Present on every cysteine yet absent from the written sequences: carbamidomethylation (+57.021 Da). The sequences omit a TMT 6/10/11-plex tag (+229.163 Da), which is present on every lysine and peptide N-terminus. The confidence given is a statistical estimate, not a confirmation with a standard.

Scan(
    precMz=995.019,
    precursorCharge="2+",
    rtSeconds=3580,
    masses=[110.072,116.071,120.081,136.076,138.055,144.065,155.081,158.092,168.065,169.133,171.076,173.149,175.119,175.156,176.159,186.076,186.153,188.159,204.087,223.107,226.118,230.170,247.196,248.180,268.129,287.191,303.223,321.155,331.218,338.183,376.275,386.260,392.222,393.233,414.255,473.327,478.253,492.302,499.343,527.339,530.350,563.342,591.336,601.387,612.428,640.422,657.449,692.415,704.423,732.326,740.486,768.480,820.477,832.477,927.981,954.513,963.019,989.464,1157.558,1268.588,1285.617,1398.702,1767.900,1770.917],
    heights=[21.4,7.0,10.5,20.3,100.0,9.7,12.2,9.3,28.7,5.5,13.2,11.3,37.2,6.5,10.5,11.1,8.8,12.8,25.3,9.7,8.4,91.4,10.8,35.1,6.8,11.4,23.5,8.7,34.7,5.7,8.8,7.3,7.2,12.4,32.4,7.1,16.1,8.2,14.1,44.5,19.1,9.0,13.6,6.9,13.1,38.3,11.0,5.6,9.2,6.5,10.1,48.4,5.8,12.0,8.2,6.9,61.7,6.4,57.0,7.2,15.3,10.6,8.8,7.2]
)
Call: TM(ox)LLQPAGSLGSYSYR - high, 99%
Modified residues: oxidation on M2 | Molecular formula: C85[13C]4H142N21[15N]O27S | Calculated mass: 1988.0240 Da | Matched intensity: 54% | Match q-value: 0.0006 | From protein: Prostaglandin-H2 D-isomerase (PTGDS, P41222) | Location: 93-108 | Organism: Homo sapiens
Peak assignments: y1 175.12; y2 338.18; y6 732.33; y9 989.46; y11 1157.56; y12 1285.62; y13 1398.70; b1 331.22; b2 478.25; b3 591.34; b4 704.42; b5 832.48; y1-NH3 158.09; y2-NH3 321.16; y12-NH3 1268.59; b2-CH4SO 414.26; b3-CH4SO 527.34; b4-CH4SO 640.42; b5-CH4SO 768.48; a1 303.22; a3 563.34; precursor-CH4SO²⁺ 963.02; internal PAG 226.12; Y immonium 136.08; tag ion 230.17

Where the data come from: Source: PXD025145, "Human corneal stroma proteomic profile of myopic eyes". Sample from Homo sapiens. Proteolysis: trypsin. Note that the data were acquired on Q Exactive with HCD fragmentation.